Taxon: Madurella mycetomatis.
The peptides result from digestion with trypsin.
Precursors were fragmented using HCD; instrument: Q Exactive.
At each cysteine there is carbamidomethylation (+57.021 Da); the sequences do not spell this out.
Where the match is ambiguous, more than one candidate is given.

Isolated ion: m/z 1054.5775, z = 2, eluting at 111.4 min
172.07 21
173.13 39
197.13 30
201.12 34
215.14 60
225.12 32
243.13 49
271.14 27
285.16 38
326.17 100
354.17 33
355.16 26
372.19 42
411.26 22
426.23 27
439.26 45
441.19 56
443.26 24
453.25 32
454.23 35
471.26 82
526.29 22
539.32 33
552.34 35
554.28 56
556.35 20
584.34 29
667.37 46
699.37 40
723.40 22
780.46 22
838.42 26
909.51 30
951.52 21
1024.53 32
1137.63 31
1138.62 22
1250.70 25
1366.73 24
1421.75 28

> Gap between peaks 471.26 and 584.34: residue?
The distance between the peaks is 113.08, which fits the residue mass of leucine or isoleucine (L/I), 113.08.

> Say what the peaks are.
201.12	b2 +SL
372.19	b4 +GN
471.26	b5 +V
584.34	b6 +I
699.37	b7 +D
909.51	b9 +PL
1024.53	b10 +D
1250.70	b12 +II
1421.75	b14 +NG
355.16	b4-NH3
453.25	b5-H2O
454.23	b5-NH3
173.13	a2
443.26	a5
271.14	GNV internal
285.16	LGN internal
326.17	IDP internal
439.26	IDPL internal
441.19	DPLD internal
552.34	PLDII internal

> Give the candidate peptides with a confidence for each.
SLGNVIDPLDIINGIELEAL (99%)

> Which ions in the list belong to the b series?
b2, b4, b5, b6, b7, b9, b10, b12 and b14.

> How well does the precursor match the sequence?
m/z calculated: 1054.5779. Resulting error: -0.4 ppm.